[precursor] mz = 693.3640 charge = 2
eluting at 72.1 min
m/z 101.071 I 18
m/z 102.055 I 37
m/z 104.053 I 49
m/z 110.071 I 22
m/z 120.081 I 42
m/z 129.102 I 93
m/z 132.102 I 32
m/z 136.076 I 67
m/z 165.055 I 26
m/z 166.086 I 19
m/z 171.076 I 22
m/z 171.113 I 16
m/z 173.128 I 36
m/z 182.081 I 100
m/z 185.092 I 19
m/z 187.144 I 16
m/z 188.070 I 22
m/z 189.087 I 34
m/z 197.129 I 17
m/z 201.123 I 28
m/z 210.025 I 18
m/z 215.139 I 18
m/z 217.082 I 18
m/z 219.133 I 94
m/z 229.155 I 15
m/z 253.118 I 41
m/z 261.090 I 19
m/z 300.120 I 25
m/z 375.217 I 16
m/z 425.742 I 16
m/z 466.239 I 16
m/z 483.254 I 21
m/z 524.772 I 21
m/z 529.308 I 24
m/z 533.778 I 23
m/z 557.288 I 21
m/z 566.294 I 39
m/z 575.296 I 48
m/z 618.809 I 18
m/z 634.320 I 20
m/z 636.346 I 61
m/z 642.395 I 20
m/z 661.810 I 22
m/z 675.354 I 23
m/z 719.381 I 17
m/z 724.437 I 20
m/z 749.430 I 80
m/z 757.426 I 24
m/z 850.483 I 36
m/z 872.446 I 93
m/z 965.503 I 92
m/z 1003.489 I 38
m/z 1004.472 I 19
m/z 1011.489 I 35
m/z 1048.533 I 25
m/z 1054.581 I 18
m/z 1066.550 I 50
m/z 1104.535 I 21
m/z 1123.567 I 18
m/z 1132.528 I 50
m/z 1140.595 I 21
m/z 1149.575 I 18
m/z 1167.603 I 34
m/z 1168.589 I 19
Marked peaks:
- 132.102: y1
- 201.123: y2-H2O
- 219.133: y2
- 375.217: b7++
- 425.742: b8++
- 466.239: b4
- 483.254: b9++
- 524.772: b10-H2O++
- 533.778: b10++
- 575.296: b11-H2O++
- 618.809: b12-H2O++
- 636.346: b6
- 749.430: b7
- 850.483: b8
- 965.503: b9
- 1048.533: b10-H2O
- 1066.550: b10
- 1167.603: b11
Assignment: RPPDAVLTDTTSL
Probability correct: 99%
Runners-up: nothing close
Modifications: none | Chemical formula: C59H100N16O22 | Monoisotopic mass: 1384.7198 Da | Explained intensity: 34% | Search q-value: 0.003 | Source protein: Peroxisomal multifunctional enzyme type 2 (HSD17B4, P51659) | Neutral mass: 1384.713 Da | Residues whose order the peaks leave open: R1-D4, A5-V6

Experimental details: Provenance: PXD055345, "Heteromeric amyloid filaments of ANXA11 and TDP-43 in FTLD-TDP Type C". Source organism: Homo sapiens. Experimental condition: material: prefrontal cortex, sarkosyl-insoluble filament extract; clinical group: FTLD-TDP type C; extract: sarkosyl-insoluble, chymotrypsin digest; fraction: 2. The protein sample was treated with chymotrypsin for digestion. Acquisition: HCD on Q Exactive Plus.